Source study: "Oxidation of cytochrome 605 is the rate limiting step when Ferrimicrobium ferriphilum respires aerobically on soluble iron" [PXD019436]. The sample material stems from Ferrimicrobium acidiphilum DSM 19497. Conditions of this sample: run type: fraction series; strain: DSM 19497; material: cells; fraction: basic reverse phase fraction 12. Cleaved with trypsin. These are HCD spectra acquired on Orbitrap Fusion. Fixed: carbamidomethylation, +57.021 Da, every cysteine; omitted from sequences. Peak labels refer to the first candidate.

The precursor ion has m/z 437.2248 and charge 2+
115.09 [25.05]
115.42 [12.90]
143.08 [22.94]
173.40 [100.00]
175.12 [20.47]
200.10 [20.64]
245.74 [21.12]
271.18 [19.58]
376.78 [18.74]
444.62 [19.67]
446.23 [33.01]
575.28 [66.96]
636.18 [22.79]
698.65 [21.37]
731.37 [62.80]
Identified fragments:
175.12 → y(1)
446.23 → y(4)
575.28 → y(5)
731.37 → y(7)
143.08 → b(2)
200.10 → b(3)
115.09 → a(2)
Call: AAGVEVGDR, 95%
Mods: none | Formula: C35H60N12O14 | Theoretical neutral mass: 872.4352 Da | Precursor error: -0.2 ppm | Share of listed intensity explained: 52% | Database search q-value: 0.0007